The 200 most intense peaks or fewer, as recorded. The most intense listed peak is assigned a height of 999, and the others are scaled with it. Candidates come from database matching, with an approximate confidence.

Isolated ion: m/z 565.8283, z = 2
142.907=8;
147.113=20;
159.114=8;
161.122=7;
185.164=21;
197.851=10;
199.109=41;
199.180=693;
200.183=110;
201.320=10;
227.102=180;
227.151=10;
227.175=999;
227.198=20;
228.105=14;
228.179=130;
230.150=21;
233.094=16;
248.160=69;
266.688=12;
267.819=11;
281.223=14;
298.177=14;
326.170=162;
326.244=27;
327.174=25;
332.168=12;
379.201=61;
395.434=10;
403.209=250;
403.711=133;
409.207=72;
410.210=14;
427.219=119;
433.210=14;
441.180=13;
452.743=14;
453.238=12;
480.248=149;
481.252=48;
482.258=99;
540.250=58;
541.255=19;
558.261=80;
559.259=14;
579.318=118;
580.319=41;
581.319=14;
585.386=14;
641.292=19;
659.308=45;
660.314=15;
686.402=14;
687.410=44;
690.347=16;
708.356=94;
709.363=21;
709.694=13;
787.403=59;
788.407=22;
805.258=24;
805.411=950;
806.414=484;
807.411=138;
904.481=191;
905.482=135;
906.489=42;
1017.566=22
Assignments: 227.175: b2, 805.411: y7, 199.180: a2, 806.414: y7 M+1, 403.209: y7 2+, 904.481: y8, 227.102: PE internal, 326.170: VPE internal, 480.248: y4, 807.411: y7 M+2, 905.482: y8 M+1, 403.711: y7 2+ M+1, 228.179: b2 M+1, 427.219: PEVT internal, 579.318: y5, 200.183: a2 M+1, 708.356: y6, 558.261: PEVTM internal, 248.160: y2, 379.201: y3, 787.403: y7-H2O, 481.252: y4 M+1, 659.308: PEVTMT internal, 906.489: y8 M+2, 580.319: y5 M+1, 199.109: PE-CO internal, 326.244: b3, 327.174: VPE internal M+1, 788.407: y7-H2O M+1, 1017.566: y9, 709.363: y6 M+1, 230.150: y2-H2O, 147.113: y1, 233.094: TM internal, 690.347: y6-H2O, 660.314: PEVTMT internal M+1, 433.210: VTMT internal, 581.319: y5 M+2, 452.743: y8 2+
Candidate: ILVPEVTMTK
Match confidence: confident, 99%
Also possible: n/a
Modified residues: none
Formula: C51H91N11O15S
Mass error: +0.3 ppm
Intensity explained: 90%
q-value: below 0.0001
Taxon: Bdellovibrio bacteriovorus
Observed mass: 1129.642 Da
Residues whose order the peaks leave open: none

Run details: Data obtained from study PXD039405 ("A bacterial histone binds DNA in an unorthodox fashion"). The sample: organism: Bdellovibrio bacteriovorus; material: cells; extract: whole cell extract; method: Q Exactive, HCD, 120 min gradient. Proteins were proteolysed with trypsin. Precursors were fragmented using HCD.